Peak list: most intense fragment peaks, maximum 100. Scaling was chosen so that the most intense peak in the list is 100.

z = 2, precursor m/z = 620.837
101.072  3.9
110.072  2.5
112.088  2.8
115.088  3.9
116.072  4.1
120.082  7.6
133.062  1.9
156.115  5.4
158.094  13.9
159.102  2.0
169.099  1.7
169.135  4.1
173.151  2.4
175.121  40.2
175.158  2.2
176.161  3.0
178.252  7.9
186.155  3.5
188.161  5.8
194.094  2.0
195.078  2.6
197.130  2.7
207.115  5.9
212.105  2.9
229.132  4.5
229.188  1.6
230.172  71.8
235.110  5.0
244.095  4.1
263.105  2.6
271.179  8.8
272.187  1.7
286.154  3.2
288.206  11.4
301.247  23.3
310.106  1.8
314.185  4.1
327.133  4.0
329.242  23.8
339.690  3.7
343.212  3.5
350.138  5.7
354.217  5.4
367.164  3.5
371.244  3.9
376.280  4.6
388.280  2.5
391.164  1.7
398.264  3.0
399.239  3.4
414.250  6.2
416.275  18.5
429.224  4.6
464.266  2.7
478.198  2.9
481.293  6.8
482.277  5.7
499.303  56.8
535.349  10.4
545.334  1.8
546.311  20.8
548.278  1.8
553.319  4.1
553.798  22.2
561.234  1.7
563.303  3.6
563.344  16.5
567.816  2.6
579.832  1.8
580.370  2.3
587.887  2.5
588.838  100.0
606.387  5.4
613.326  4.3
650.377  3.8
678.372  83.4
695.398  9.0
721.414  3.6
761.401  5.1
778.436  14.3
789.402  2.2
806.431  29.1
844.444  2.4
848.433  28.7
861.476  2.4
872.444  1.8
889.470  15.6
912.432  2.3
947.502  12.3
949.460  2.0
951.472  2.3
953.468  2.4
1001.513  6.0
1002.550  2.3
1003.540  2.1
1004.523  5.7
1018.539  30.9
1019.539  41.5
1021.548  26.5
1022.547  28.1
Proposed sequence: (+229.16)-VSFDQM(+15.99)LR, 99%
Calculated mass: 1239.6484 Da
Cleavages seen: 7 of 7
Protein match: Peptidase C14, ICE, catalytic subunit p20, active site (Dhaf_4147, B8FTR3)
Taxon: Desulfitobacterium hafniense
Order not fixed by the main ion series: none
Fragment assignments:
- 101.072: Q immonium
- 112.088: R-NH3 immonium
- 120.082: F immonium
- 158.094: y(1)-NH3
- 175.121: y(1)
- 230.172: intact tag
- 271.179: y(2)-NH3
- 288.206: y(2)
- 301.247: a(1)
- 329.242: b(1)
- 350.138: internal SFD
- 371.244: y(3)-CH4SO
- 388.280: a(2)
- 391.164: internal FDQ
- 398.264: b(2)-H2O
- 416.275: b(2)
- 478.198: internal SFDQ
- 499.303: y(4)-CH4SO
- 535.349: a(3)
- 545.334: b(3)-H2O
- 563.303: y(4)
- 563.344: b(3)
- 588.838: p-CH4SO^2+
- 650.377: a(4)
- 678.372: b(4)
- 761.401: y(6)-CH4SO
- 778.436: a(5)
- 789.402: b(5)-NH3
- 806.431: b(5)
- 848.433: y(7)-CH4SO
- 889.470: b(6)-CH4SO
- 912.432: y(7)
- 953.468: b(6)
- 1002.550: b(7)-CH4SO

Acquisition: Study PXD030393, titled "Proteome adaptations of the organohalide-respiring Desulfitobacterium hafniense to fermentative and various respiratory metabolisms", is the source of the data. Source species: Desulfitobacterium hafniense DCB-2. Sample conditions: strain: DCB-2; material: cells; extract: OFF-Gel peptide fraction; fraction: 07. Proteins were proteolysed with trypsin. MS instrument: Orbitrap Fusion Lumos | fragmentation: HCD.